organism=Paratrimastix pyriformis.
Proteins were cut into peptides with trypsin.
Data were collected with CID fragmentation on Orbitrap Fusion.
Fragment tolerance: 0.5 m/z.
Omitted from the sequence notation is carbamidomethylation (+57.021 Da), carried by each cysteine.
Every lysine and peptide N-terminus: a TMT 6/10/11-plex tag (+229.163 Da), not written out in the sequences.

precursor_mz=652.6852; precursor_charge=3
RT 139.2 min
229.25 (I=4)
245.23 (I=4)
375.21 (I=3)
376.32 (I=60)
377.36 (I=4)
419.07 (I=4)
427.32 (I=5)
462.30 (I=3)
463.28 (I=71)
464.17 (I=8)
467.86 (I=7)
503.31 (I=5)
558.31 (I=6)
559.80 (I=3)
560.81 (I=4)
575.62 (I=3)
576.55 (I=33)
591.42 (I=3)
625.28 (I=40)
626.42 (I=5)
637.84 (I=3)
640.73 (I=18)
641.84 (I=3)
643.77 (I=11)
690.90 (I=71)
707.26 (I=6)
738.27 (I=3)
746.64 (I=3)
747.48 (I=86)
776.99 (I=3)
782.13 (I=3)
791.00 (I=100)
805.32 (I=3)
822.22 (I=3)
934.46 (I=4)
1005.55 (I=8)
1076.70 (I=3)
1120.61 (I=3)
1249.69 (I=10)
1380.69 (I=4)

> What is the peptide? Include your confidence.
TFVLDEADEMLSK 99%

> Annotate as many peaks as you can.
y1 at 376.32; y1 M+1 at 377.36; y2 at 463.28; y2 M+1 at 464.17; y3-H2O at 558.31; b8^2 at 560.81; y3 or y8^2 at 576.55; b9^2 at 625.28; y4 at 707.26; b11^2 at 747.48; b12-H2O^2 at 782.13; b12^2 at 791.00; b7 at 1005.55; b8 at 1120.61; b9 at 1249.69; b10 at 1380.69

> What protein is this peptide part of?
RNA helicase (PAPYR_2619, A0ABQ8UPS0), residues 180 to 192.

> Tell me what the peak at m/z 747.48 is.
The ion observed at m/z 747.48 is b11^2. It represents the first 11 residues (TFVLDEADEML), charge 2+.

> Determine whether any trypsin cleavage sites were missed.
Zero.